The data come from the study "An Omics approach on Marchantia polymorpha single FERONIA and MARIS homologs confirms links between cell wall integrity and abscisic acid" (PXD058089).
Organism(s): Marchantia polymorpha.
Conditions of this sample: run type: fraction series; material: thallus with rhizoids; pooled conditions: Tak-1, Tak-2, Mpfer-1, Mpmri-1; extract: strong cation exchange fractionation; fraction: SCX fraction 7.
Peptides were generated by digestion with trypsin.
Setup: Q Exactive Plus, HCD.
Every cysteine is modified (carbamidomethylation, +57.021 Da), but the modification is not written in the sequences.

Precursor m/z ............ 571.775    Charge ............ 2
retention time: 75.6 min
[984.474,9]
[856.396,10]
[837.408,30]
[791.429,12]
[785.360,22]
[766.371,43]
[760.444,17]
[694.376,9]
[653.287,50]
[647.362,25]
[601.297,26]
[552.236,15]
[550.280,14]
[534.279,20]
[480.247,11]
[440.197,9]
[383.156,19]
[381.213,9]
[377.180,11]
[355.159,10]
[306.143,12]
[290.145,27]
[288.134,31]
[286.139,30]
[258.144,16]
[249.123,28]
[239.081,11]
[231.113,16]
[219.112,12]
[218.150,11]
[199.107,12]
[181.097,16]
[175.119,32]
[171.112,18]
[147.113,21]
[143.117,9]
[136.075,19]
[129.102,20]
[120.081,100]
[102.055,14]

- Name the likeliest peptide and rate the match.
  GTFALTFDDR (confidence 99%)

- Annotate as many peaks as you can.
  120.081: immonium F, 175.119: y1, 219.112: internal FA, 231.113: internal TF-H2O, 249.123: internal TF, 288.134: b3-H2O, 290.145: y2, 306.143: b3, 377.180: b4, 552.236: y4, 653.287: y5, 766.371: y6, 837.408: y7, 984.474: y8

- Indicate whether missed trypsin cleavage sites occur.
  There are none.